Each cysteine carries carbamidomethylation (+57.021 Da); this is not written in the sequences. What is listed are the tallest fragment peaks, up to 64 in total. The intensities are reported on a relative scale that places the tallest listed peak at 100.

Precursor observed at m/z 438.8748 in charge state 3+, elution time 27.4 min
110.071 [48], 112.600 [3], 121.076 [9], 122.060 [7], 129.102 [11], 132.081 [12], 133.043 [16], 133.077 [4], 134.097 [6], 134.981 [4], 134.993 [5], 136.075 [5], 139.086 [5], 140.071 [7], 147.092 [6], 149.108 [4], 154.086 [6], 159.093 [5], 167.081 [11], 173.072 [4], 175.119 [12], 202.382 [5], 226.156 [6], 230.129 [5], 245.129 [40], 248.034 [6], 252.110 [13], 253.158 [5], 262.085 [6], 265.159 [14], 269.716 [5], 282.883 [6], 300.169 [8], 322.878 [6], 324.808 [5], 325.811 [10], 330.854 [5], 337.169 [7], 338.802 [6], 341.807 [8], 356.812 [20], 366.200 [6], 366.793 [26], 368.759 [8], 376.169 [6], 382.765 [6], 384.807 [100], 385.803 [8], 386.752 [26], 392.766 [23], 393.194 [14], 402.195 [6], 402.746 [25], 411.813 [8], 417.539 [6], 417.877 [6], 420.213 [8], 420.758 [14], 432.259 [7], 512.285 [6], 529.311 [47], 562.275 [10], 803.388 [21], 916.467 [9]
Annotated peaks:
- 175.119: y1 +R
- 432.259: y3 +KE
- 529.311: y4 +P
- 265.159: y4++
- 803.388: y7 +GGC
- 402.195: y7++
- 916.467: y8 +L
- 252.110: b2 +HN
- 512.285: y4-NH3
- 393.194: y7-H2O++
- 562.275: b6-CH4SO
- 417.539: precursor-CH4SO+++
- 110.071: imm. H
- 133.043: imm. C(cam)
Likeliest peptide: HNM(ox)LGGCPKER
Estimated confidence: 99%
Runners-up: -
PTMs: oxidation on M3
Intensity explained: 30%
Bonds covered: 6 of 10
Organism: Schistosoma japonicum
Neutral mass: 1313.603 Da
Order not shown by the fragments: H1-N2, G5-C7, K9-E10

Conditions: Origin (species): Homo sapiens. The study asks whether arginine methylation directly regulates AKT kinase activity and identifies PRMT5-mediated symmetric dimethylation of AKT1 at R391. For mass spectrometry, HA-AKT1 was expressed in HEK293T cells, immunoprecipitated, gel-purified and digested to map the methylation site. Sample details: strain: HEK293T; material: cells; genotype: HA-AKT1 overexpression; time: 48 h post transfection; extract: HA immunoprecipitation, AKT1 gel band. Proteins were cut into peptides with trypsin. These are HCD spectra acquired on Orbitrap Fusion Lumos.